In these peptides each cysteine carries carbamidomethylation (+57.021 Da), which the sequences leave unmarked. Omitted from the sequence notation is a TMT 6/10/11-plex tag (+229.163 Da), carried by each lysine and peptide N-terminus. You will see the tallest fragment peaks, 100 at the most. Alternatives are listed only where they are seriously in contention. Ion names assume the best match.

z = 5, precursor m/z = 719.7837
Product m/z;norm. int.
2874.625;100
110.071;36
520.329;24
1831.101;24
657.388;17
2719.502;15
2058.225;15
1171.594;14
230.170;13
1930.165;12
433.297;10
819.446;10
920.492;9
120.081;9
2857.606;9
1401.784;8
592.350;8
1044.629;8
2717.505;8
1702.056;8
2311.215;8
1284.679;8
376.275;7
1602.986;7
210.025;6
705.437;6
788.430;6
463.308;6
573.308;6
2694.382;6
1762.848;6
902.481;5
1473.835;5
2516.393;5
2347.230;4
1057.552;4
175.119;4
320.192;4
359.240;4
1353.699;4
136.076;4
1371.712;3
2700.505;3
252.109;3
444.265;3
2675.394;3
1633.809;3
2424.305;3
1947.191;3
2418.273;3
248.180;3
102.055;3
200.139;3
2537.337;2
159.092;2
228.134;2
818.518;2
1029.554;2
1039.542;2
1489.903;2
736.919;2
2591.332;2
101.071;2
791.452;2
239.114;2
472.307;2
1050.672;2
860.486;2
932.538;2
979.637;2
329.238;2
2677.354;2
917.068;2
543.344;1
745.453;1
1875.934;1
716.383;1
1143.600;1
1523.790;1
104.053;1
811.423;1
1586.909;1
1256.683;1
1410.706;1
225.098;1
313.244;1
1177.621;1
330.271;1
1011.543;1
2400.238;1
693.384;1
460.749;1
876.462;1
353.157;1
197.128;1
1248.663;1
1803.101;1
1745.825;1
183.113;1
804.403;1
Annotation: 376.275 y1+ | 433.297 y2+ | 520.329 y3+ | 657.388 y4+ | 788.430 y5+ | 1177.621 y8+ | 1248.663 y9+ | 860.486 y11++ | 2311.215 y16+ | 2424.305 y17+ | 2675.394 y19+ | 329.238 b1+ | 444.265 b2+ | 573.308 b3+ | 819.446 b5+ | 920.492 b6+ | 1057.552 b7+ | 1171.594 b8+ | 1284.679 b9+ | 1371.712 b10+ | 1633.809 b12+ | 1762.848 b13+ | 1875.934 b14+ | 2347.230 b16+ | 2418.273 b17+ | 2694.382 b19+ | 320.192 y4-H2O++ | 902.481 b6-H2O+ | 1039.542 b7-H2O+ | 1353.699 b10-H2O+ | 1745.825 b13-NH3+ | 2677.354 b19-NH3+ | 791.452 a5+ | 1029.554 a7+ | 1143.600 a8+ | 1256.683 a9+ | 716.383 prec-NH3^5 | 353.157 int THN | 543.344 int NKA | 102.055 immonium E | 104.053 immonium M | 110.071 immonium H | 120.081 immonium F | 230.170 cleaved tag
Possible peptides: {"VDEFVTHNLSFDEINKAFELMHSGK": "99%"}
PTMs: only the fixed ones
Calculated mass: 3593.8797 Da
Residues the ladder does not order: F4-V5, F11-D12, N15-K16, F18-E19

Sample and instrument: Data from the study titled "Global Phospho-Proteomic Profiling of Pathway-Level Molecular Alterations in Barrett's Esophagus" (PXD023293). The material is from Homo sapiens. Recorded for this sample: material: esophageal biopsy; multiplexed: Barrett's esophagus, paired adjacent normal and non-Barrett's control biopsies. The peptides result from digestion with trypsin. Measurements were performed with Q Exactive HF-X as the instrument. The software merged each recognised isotope cluster into one peak at charge 1.